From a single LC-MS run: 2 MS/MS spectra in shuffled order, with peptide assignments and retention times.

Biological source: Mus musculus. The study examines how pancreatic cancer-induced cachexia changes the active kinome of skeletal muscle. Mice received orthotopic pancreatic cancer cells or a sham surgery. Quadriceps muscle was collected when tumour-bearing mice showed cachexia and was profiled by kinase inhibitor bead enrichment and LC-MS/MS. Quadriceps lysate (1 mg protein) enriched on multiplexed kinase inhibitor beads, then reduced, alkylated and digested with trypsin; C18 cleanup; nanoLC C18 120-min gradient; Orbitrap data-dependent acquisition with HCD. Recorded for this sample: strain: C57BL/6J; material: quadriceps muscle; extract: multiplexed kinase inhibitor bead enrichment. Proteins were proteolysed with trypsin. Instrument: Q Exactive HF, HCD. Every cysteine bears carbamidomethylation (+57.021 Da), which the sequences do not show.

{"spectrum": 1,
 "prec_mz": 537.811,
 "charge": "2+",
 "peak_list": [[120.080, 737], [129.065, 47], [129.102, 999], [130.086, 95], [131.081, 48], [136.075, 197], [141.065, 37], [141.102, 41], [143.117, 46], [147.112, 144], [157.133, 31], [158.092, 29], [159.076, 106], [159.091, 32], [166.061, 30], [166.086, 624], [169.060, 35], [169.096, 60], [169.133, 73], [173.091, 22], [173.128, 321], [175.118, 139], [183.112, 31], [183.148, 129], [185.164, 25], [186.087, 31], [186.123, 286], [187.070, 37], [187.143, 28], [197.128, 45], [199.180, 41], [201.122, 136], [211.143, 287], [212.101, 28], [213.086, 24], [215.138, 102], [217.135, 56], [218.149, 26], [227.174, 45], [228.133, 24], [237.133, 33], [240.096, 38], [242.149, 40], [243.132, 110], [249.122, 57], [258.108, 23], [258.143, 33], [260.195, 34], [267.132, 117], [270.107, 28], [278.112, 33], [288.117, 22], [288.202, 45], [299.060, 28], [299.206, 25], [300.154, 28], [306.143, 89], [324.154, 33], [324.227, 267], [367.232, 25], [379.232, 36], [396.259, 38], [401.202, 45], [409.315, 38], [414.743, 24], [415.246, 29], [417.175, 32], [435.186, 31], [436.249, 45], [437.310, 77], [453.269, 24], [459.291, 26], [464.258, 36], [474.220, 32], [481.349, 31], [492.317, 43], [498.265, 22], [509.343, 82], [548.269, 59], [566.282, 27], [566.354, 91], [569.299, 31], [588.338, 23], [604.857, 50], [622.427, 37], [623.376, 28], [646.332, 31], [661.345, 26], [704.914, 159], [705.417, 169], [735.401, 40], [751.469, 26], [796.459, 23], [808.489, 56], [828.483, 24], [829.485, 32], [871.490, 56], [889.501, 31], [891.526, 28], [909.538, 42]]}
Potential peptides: {"GKPLILEGTF": 0.99}
Peak assignments: 166.086 -> y1; 267.132 -> y2; 324.154 -> y3; 566.282 -> y5; 889.501 -> y8; 186.123 -> b2; 396.259 -> b4; 509.343 -> b5; 622.427 -> b6; 751.469 -> b7; 808.489 -> b8; 909.538 -> b9; 249.122 -> y2-H2O; 306.143 -> y3-H2O; 435.186 -> y4-H2O; 548.269 -> y5-H2O; 871.490 -> y8-H2O; 169.096 -> b2-NH3; 379.232 -> b4-NH3; 492.317 -> b5-NH3; 367.232 -> b7-H2O^2; 891.526 -> b9-H2O; 481.349 -> a5; 270.107 -> internal EGT-H2O; 288.117 -> internal EGT; 300.154 -> internal LEG; 324.227 -> internal PLI; 401.202 -> internal LEGT; 437.310 -> internal PLIL; 566.354 -> internal PLILE; 623.376 -> internal PLILEG; 120.080 -> immonium F
RT: 75.5 min

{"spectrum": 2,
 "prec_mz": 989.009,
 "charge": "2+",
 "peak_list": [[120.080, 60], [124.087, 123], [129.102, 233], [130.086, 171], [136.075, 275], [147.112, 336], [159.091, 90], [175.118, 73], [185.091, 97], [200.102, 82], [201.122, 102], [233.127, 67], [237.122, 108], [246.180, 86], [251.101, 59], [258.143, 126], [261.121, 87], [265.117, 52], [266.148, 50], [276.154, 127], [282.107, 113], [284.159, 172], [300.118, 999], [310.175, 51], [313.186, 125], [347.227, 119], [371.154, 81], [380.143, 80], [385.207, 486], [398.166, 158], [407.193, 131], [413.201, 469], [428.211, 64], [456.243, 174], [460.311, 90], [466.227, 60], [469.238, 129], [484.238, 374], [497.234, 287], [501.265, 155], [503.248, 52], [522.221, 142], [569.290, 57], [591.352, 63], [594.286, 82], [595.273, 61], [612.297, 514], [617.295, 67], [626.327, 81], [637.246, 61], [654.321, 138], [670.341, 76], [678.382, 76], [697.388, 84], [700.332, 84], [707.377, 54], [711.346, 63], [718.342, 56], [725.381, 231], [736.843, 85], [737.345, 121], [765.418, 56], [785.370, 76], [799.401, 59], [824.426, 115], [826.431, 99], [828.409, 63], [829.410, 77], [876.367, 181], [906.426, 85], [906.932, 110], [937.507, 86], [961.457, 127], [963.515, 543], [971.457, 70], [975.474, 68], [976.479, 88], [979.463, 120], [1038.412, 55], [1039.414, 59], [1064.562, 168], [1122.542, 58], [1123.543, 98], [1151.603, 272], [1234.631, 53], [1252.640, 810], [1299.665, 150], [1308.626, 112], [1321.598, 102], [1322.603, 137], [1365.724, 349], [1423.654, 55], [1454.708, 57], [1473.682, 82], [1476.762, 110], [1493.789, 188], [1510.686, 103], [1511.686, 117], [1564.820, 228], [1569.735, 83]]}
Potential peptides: {"PSDIAQITSTPTSSMLTVK": 0.99}
Peak assignments: 147.112 -> y1; 246.180 -> y2; 347.227 -> y3; 460.311 -> y4; 591.352 -> y5; 678.382 -> y6; 765.418 -> y7; 963.515 -> y9; 1064.562 -> y10; 1151.603 -> y11; 1252.640 -> y12; 1365.724 -> y13; 1493.789 -> y14; 1564.820 -> y15; 185.091 -> b2; 300.118 -> b3; 413.201 -> b4; 484.238 -> b5; 612.297 -> b6; 725.381 -> b7; 826.431 -> b8; 129.102 -> y1-H2O; 130.086 -> y1-NH3; 1234.631 -> y12-H2O; 1476.762 -> y14-NH3; 282.107 -> b3-H2O; 466.227 -> b5-H2O; 594.286 -> b6-H2O; 595.273 -> b6-NH3; 707.377 -> b7-H2O; 385.207 -> a4; 456.243 -> a5; 697.388 -> a7; 200.102 -> internal AQ; 201.122 -> internal TV; 313.186 -> internal IAQ; 428.211 -> internal DIAQ; 617.295 -> internal PTSSML
RT: 83.9 min